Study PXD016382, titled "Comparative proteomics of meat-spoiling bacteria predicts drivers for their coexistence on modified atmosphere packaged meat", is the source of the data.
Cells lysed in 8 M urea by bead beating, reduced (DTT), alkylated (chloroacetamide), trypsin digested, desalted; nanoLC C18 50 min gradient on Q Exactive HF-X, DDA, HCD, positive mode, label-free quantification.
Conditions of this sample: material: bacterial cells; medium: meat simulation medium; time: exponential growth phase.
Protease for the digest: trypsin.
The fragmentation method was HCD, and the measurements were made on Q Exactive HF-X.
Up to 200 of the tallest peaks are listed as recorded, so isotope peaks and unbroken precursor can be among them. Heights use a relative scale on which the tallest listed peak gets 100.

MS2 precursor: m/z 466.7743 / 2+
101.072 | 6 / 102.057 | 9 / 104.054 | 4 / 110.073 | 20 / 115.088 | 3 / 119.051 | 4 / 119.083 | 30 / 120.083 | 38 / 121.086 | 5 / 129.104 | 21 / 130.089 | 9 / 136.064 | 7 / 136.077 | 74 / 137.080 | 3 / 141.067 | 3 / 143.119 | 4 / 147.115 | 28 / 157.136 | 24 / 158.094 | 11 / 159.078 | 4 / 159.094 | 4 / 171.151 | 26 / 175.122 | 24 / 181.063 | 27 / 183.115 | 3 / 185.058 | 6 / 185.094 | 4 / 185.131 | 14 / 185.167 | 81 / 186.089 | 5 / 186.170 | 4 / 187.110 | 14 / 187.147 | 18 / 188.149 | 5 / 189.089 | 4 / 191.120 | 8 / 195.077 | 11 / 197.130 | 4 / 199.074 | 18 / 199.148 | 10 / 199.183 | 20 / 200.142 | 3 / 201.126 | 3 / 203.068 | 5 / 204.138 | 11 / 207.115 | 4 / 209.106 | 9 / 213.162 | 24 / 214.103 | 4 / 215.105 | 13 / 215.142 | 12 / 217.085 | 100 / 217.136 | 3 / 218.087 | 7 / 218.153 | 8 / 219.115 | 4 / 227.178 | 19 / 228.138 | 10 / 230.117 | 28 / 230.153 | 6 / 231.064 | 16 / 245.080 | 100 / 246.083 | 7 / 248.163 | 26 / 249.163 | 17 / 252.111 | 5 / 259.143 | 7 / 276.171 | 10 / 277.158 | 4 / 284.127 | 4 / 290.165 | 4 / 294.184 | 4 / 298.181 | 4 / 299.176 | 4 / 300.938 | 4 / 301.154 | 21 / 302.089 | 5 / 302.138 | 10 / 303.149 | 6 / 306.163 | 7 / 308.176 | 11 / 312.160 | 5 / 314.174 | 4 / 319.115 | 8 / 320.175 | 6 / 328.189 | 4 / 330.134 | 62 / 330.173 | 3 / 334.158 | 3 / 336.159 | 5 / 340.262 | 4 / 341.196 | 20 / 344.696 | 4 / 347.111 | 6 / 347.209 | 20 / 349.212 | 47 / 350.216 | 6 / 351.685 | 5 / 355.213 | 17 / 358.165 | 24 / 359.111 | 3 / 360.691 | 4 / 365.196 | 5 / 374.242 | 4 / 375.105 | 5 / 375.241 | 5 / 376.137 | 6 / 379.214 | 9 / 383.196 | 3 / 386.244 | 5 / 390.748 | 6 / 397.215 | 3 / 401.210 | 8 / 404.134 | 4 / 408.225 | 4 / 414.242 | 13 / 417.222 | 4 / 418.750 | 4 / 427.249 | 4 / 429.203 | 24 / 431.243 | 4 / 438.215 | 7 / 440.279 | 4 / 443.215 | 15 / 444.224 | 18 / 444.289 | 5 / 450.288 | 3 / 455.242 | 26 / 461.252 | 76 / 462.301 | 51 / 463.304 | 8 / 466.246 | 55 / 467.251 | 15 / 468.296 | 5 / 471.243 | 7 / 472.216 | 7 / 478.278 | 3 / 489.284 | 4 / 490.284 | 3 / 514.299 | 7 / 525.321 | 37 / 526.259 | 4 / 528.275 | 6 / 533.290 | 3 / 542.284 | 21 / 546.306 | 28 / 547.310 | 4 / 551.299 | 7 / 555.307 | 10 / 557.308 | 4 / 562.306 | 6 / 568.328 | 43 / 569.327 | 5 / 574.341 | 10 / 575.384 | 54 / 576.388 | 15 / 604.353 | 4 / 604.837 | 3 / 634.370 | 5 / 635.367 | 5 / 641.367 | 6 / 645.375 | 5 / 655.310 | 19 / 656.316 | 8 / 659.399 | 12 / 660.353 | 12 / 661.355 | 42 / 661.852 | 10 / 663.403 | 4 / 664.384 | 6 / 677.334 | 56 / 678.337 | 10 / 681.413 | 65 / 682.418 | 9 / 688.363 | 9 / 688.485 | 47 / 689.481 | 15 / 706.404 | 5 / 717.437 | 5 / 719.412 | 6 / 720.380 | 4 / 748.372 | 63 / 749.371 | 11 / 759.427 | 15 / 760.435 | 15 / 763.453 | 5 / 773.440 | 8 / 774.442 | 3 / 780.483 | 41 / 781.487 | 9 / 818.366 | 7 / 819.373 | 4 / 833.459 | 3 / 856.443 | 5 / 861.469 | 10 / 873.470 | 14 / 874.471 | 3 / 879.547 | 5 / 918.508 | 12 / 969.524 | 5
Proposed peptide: DELIITTK (0.99)
Modified residues: none; Chemical formula: C41H73N9O15; Protein's organism: Leuconostoc gelidum; Order not fixed by the main ion series: D1-E2
Marked peaks: immonium E 102.057, y1-H2O 129.104, y1-NH3 130.089, y1 147.115, a2 217.085, a2 isotope 218.087, y2-H2O 230.153, b2 245.080, b2 isotope 246.083, y2 248.163, a3 330.173, internal LII 340.262, y3 349.212, y3 isotope 350.216, b3 358.165, y4-H2O 444.289, y4 462.301, y4 isotope 463.304, y5 575.384, y5 isotope 576.388